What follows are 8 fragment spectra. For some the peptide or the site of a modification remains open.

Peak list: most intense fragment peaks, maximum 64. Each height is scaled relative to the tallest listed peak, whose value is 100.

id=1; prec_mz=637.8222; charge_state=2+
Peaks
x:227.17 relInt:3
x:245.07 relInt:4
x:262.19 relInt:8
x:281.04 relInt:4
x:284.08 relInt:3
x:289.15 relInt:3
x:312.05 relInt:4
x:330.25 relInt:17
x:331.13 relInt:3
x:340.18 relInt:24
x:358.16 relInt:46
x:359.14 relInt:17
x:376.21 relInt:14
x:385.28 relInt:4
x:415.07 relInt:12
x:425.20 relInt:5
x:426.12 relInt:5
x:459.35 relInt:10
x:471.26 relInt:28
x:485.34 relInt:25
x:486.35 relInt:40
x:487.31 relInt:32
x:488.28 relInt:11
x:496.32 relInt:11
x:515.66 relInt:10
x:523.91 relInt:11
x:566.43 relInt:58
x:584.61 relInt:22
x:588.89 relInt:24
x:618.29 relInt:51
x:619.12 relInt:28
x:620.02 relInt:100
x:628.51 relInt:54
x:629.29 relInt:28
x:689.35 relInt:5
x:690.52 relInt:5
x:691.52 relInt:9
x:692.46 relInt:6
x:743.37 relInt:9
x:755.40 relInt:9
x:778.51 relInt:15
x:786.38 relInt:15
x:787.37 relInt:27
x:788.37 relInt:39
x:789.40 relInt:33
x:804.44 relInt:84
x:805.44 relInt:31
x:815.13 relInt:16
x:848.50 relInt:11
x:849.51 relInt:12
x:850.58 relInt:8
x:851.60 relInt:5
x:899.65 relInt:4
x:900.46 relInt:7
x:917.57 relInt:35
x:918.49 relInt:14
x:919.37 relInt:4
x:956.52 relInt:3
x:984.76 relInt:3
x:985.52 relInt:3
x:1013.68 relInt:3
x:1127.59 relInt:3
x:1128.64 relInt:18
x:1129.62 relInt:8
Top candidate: [Formyl]-DTLLWNKNDK
Match probability: 80%
Lower-ranked matches: anything else (prob. 20%)
Measured neutral mass: 1273.630 Da
Fragment matches: 804.44 = y(6), 566.43 = y(9)²⁺, 628.51 = precursor-H2O²⁺, 618.29 = y(5), 358.16 = b(3), 917.57 = y(7), 805.44 = y(6)+i, 471.26 = b(4), 787.37 = y(6)-NH3, 340.18 = b(3)-H2O, 1128.64 = b(9), 330.25 = a(3), 786.38 = y(6)-H2O, 918.49 = y(7)+i, 376.21 = y(3), 459.35 = y(7)²⁺, 743.37 = a(6), 1129.62 = b(9)+i, 262.19 = y(2), 900.46 = y(7)-NH3, 245.07 = b(2), 227.17 = b(2)-H2O, 985.52 = a(8)

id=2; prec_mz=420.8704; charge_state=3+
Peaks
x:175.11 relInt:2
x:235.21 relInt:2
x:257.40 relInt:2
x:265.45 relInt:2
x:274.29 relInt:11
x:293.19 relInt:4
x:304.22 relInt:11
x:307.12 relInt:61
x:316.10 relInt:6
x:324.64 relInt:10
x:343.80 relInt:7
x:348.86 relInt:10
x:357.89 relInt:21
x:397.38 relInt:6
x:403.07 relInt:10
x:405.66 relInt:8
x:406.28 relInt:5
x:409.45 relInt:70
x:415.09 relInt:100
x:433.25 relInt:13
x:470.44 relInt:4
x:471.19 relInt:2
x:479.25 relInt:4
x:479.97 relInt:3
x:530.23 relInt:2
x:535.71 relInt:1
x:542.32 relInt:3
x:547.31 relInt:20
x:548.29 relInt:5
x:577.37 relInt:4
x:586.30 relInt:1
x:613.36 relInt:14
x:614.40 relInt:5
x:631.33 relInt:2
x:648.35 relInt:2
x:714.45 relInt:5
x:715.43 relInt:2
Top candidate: [Carbamidomethyl]-SHIFATNEER
Match probability: 55%
Lower-ranked matches: SH[Carbamidomethyl]IFATNEER (prob. 20%); anything else (prob. 25%)
Measured neutral mass: 1259.589 Da
Fragment matches for the first candidate: 307.12 = b(5)²⁺, 357.89 = b(6)²⁺, 547.31 = y(4), 613.36 = b(5), 433.25 = y(3), 304.22 = y(2), 274.29 = y(4)²⁺, 348.86 = b(6)-H2O²⁺, 324.64 = y(5)²⁺, 714.45 = b(6), 614.40 = b(5)+i, 548.29 = y(4)+i, 479.25 = b(8)²⁺, 542.32 = b(4), 648.35 = y(5), 530.23 = y(4)-NH3, 175.11 = y(1), 715.43 = b(6)+i

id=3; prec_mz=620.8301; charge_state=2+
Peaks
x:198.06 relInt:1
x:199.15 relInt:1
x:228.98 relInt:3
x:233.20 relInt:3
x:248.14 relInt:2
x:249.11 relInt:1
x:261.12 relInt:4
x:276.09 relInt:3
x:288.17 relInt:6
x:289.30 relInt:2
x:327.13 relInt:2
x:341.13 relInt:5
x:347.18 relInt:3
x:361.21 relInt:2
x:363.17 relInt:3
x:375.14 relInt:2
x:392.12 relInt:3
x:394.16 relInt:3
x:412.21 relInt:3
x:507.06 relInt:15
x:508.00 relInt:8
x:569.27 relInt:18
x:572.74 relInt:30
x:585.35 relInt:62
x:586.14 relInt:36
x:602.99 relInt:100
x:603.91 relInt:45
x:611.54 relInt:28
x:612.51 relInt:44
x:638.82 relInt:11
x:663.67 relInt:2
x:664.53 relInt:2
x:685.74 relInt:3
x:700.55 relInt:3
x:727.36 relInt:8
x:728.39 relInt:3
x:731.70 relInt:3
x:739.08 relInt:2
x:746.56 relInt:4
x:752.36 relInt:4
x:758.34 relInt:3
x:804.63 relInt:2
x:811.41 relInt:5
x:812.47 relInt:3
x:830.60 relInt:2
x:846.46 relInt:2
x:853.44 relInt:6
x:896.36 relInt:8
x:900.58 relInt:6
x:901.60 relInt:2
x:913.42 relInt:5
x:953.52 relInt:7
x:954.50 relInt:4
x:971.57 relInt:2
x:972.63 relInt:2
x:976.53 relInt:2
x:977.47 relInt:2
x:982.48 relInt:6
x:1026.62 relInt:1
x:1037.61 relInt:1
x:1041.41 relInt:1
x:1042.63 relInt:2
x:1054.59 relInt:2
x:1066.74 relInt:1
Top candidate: TPAAATS[Formyl]PIDIR
Match probability: 45%
Lower-ranked matches: TPAAAT[Formyl]SPIDIR (prob. 25%); anything else (prob. 30%)
Measured neutral mass: 1239.646 Da
Fragment matches for the first candidate: 611.54 = precursor-H2O²⁺, 288.17 = y(2), 900.58 = y(8), 811.41 = y(7)-H2O, 341.13 = b(4), 412.21 = b(5), 394.16 = b(5)-H2O, 901.60 = y(8)+i, 971.57 = y(9), 199.15 = b(2)

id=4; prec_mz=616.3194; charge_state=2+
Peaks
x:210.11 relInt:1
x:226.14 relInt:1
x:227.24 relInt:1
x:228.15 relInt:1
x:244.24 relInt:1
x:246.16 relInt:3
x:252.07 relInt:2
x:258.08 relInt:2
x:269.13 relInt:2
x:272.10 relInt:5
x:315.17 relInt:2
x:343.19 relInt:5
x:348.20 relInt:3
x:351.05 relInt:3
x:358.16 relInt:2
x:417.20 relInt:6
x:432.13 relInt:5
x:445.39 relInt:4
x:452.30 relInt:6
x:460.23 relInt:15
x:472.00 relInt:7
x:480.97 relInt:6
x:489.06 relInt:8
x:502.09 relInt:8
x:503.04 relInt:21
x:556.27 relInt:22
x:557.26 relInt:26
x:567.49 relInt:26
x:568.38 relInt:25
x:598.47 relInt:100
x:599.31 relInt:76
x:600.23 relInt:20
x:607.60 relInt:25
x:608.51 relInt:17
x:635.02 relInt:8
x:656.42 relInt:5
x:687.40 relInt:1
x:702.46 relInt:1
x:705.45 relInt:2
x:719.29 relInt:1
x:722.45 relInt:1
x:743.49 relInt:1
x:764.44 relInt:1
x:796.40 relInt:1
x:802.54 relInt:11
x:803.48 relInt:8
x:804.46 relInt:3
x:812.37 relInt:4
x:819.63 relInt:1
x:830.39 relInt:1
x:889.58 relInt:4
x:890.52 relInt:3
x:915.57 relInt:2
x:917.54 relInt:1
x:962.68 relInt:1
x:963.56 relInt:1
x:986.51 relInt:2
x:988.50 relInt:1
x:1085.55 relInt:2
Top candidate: none found
Measured neutral mass: 1230.624 Da

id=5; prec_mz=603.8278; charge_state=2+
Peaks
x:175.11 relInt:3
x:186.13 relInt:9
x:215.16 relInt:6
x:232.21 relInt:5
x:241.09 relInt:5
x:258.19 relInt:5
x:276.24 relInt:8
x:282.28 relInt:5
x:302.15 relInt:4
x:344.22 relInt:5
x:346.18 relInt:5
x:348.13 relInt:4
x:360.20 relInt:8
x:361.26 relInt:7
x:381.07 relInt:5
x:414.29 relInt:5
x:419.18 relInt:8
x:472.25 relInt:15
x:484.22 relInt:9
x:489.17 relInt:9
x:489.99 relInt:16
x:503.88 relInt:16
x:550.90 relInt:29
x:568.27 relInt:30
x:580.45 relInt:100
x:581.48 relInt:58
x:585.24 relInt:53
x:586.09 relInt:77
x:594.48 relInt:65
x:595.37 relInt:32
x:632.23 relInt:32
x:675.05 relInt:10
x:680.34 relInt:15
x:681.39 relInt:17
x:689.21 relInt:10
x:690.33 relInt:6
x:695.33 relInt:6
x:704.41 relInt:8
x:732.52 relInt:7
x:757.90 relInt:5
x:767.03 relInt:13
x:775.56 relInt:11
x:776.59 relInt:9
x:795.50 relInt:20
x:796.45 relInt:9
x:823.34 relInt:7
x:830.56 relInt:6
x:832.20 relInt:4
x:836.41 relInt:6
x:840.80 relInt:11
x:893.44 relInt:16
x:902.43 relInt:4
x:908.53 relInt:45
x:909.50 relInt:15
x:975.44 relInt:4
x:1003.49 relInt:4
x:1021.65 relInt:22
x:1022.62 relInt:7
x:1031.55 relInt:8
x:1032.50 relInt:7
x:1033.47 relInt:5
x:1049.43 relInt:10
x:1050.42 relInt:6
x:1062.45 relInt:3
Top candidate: no reliable match
Measured neutral mass: 1205.641 Da

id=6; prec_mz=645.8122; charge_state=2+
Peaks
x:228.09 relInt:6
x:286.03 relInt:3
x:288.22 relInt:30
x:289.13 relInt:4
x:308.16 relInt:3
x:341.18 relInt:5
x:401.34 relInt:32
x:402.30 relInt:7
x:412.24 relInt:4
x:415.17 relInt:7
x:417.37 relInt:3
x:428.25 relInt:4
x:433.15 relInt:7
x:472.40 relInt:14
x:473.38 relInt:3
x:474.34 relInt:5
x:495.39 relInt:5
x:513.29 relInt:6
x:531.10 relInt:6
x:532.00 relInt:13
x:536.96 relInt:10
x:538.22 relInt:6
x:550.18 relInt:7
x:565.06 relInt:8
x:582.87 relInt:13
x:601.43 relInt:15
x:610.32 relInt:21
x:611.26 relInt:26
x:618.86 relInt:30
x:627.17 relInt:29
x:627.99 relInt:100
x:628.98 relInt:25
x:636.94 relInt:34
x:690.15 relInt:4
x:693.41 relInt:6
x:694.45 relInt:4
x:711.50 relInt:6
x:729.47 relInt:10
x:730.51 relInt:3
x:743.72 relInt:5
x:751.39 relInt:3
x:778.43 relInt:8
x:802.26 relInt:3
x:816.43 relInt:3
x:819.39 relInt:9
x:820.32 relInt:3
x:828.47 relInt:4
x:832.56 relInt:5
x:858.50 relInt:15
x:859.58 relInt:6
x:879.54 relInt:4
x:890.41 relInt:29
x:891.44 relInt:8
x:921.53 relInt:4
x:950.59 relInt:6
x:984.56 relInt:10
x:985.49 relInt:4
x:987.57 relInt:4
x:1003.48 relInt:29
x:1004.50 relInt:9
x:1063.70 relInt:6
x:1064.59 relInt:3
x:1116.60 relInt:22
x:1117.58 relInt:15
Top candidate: [Formyl]-STSEEQEALLR
Match probability: 60%
Lower-ranked matches: ST[Formyl]SEEQEALLR (prob. 10%); S[Formyl]TSEEQEALLR (prob. 10%); STS[Formyl]EEQEALLR (prob. 5%)
Measured neutral mass: 1289.610 Da
Fragment matches for the first candidate: 636.94 = precursor-H2O²⁺, 401.34 = y(3), 288.22 = y(2), 890.41 = b(8), 1003.48 = b(9), 1116.60 = b(10), 1117.58 = b(10)+i, 601.43 = y(5), 858.50 = y(7), 472.40 = y(4), 729.47 = y(6), 819.39 = b(7), 1004.50 = b(9)+i, 891.44 = b(8)+i, 402.30 = y(3)+i, 433.15 = b(4), 415.17 = b(4)-H2O, 859.58 = y(7)+i, 711.50 = y(6)-H2O, 987.57 = y(8), 820.32 = b(7)+i, 730.51 = y(6)+i, 473.38 = y(4)+i, 802.26 = b(7)-NH3

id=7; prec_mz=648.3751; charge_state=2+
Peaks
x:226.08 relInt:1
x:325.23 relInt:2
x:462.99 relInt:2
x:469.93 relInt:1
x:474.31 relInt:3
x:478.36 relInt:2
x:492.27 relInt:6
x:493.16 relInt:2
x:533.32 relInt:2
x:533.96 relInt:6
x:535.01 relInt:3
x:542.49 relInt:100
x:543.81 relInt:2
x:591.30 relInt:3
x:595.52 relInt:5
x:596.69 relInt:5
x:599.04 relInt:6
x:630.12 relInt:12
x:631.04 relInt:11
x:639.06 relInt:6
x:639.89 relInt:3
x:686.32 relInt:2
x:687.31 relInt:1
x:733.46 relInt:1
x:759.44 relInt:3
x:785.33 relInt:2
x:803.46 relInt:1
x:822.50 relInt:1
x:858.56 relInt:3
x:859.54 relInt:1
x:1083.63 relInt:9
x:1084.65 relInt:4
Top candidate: VIPQVE[Carbamidomethyl]VGNRK
Match probability: 55%
Lower-ranked matches: anything else (prob. 45%)
Measured neutral mass: 1294.736 Da
Fragment matches: 542.49 = y(9)²⁺, 1083.63 = y(9), 599.04 = y(10)²⁺, 1084.65 = y(9)+i, 759.44 = y(6), 858.56 = y(7), 474.31 = y(4), 859.54 = y(7)+i, 822.50 = b(7)

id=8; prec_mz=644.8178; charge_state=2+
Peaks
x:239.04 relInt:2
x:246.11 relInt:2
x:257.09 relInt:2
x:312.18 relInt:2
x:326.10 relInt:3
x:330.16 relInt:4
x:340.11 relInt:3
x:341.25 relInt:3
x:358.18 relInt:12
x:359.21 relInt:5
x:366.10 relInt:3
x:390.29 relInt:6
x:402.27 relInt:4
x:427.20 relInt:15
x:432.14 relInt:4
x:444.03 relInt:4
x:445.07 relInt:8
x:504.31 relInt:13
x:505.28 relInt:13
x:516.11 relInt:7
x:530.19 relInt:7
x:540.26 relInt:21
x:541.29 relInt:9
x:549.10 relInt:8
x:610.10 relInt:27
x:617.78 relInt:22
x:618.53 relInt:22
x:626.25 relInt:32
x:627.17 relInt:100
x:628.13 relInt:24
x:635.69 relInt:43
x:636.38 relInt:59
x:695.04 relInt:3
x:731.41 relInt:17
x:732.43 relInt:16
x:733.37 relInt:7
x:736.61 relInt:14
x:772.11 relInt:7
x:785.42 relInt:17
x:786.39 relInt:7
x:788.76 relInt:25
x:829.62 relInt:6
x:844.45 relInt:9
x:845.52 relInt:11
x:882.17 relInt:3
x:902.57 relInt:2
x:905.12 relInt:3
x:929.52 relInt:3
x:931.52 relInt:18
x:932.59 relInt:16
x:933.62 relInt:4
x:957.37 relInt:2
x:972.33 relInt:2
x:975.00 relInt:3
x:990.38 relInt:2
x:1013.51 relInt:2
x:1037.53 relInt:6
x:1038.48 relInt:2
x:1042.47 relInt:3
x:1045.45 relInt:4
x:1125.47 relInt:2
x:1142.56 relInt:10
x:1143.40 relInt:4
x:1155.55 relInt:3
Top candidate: [Formyl]-NNTSLNINGWK
Match probability: 85%
Lower-ranked matches: anything else (prob. 15%)
Mods: formylation on the N-terminus; Intensity explained: 30%; Bonds covered: 7 of 10; Measured neutral mass: 1287.621 Da
Fragment matches: 635.69 = precursor-H2O²⁺, 540.26 = b(5)-H2O, 931.52 = y(8), 731.41 = y(6), 785.42 = b(7), 427.20 = b(4)-H2O, 504.31 = y(4), 358.18 = b(3), 1142.56 = b(10), 844.45 = y(7), 445.07 = b(4), 786.39 = b(7)+i, 390.29 = y(3), 1143.40 = b(10)+i, 330.16 = a(3), 341.25 = b(3)-NH3, 340.11 = b(3)-H2O, 257.09 = b(2), 1125.47 = b(10)-NH3, 239.04 = b(2)-H2O

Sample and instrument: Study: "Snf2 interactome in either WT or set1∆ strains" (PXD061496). Species: Saccharomyces cerevisiae. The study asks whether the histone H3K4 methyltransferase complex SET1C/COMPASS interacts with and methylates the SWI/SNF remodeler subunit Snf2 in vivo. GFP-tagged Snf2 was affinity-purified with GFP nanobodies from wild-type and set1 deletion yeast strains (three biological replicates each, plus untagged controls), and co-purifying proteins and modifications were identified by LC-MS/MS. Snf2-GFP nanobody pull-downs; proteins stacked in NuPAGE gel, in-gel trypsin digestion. The sample was digested using trypsin. Data acquired on Orbitrap Fusion. Fragment m/z values are accurate only to about 0.5.